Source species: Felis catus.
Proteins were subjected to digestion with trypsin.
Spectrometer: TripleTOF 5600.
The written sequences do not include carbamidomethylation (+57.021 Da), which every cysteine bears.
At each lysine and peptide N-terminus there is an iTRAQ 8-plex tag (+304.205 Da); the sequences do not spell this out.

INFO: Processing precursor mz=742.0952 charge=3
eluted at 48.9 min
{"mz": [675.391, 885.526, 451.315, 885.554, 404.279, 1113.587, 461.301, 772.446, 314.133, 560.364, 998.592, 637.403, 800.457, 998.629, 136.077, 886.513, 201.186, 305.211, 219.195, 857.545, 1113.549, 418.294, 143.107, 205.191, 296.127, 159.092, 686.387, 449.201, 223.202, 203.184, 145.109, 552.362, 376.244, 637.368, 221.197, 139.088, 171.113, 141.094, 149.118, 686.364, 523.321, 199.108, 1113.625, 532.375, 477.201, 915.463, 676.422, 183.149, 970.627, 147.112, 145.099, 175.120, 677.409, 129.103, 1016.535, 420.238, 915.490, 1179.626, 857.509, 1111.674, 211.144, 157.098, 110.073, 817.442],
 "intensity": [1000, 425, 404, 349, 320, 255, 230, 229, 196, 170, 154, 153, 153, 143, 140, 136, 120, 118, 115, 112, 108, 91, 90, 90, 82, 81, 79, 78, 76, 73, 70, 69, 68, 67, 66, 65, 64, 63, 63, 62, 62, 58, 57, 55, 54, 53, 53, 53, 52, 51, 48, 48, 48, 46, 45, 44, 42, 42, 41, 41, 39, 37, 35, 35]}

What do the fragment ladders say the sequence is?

Precursor (3+) at m/z 742.0952: neutral mass 2223.264 Da.

The y-ion series, read from the C-terminus, with a start of 19.018 (water plus a proton):
y1 451.315: +432.297 = K(+304.21)
y2 637.403: +186.088 = W
y3 800.457: +163.054 = Y
y4 915.490: +115.033 = D
y5 1016.535: +101.045 = T
y6 1113.587: +97.052 = P
What is left from the last y ion to MH+: 1110.68 = a gap (residues unknown)

Stepping through the b ions from the N-terminus, beginning from a proton (1.007):
b1 404.279: +403.272 = V with the terminal +304.21
b2 461.301: +57.022 = G
b3 560.364: +99.063 = V
b4 675.391: +115.027 = D
b5 772.446: +97.055 = P
b6 885.526: +113.080 = L/I
b7 998.629: +113.103 = L/I

Between the cleavages of b 998.629 and y 1113.587, by the precursor mass: 113.06 = L/I

Assigned peptide VGVDPLIIPTDYWK, theoretical mass 2223.276 Da. The masses do not tell L from I, so that choice is not read from the ladders.

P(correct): 99%
Marked peaks:
| m/z | ion |
|---|---|
| 451.315 | y1 |
| 637.403 | y2 |
| 800.457 | y3 |
| 915.490 | y4 |
| 1016.535 | y5 |
| 1113.587 | y6 |
| 404.279 | b1 |
| 461.301 | b2 |
| 560.364 | b3 |
| 675.391 | b4 |
| 772.446 | b5 |
| 885.526 | b6 |
| 998.629 | b7 |
| 532.375 | a3 |
| 129.103 | GV-CO internal |
| 157.098 | GV internal |
| 171.113 | PT-CO internal |
| 183.149 | PL-CO internal |
| 199.108 | PT internal |
| 211.144 | PL internal |
| 314.133 | PTD internal |
| 136.077 | immonium Y |
| 159.092 | immonium W |
| 305.211 | whole tag |